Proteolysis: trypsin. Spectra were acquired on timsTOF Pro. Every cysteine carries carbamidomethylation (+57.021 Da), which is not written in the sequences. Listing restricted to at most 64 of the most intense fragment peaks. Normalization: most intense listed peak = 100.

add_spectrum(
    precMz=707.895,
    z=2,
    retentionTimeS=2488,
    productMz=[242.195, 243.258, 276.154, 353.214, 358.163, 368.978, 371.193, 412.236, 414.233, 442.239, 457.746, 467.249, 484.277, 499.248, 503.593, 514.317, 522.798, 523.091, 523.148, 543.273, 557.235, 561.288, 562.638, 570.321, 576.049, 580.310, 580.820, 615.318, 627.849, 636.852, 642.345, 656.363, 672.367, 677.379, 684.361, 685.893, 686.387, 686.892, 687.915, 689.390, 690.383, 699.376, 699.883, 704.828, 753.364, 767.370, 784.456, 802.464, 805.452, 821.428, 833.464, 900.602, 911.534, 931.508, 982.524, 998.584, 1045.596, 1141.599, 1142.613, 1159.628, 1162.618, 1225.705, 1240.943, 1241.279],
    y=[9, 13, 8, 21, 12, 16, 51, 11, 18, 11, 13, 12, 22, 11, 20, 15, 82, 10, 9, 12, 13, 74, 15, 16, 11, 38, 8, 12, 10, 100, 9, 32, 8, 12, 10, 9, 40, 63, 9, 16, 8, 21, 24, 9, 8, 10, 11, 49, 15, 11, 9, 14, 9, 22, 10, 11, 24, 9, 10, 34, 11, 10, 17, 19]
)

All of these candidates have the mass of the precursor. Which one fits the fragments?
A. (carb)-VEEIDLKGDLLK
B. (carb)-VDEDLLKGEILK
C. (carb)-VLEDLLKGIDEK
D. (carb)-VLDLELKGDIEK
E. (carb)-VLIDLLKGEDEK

D
b and y ions matched in the spectrum: 1 for A, 1 for B, 9 for C, 13 for D and 7 for E.

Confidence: 90%
Identified fragments: 276.15 y2, 358.16 internal DLE, 371.19 b3, 414.23 internal LKGD, 457.75 y8-NH3^2+, 484.28 b4, 522.80 y9^2+, 543.27 y5-H2O, 561.29 y5, 570.32 b10^2+, 580.31 y10^2+, 627.85 y11-H2O^2+, 636.85 y11^2+, 672.37 y6-NH3, 689.39 y6, 699.38 precursor-NH3^2+, 699.88 precursor-NH3^2+ isotope, 784.46 y7-H2O, 802.46 y7, 911.53 b8, 931.51 y8, 1141.60 y10-H2O, 1142.61 y10-NH3, 1159.63 y10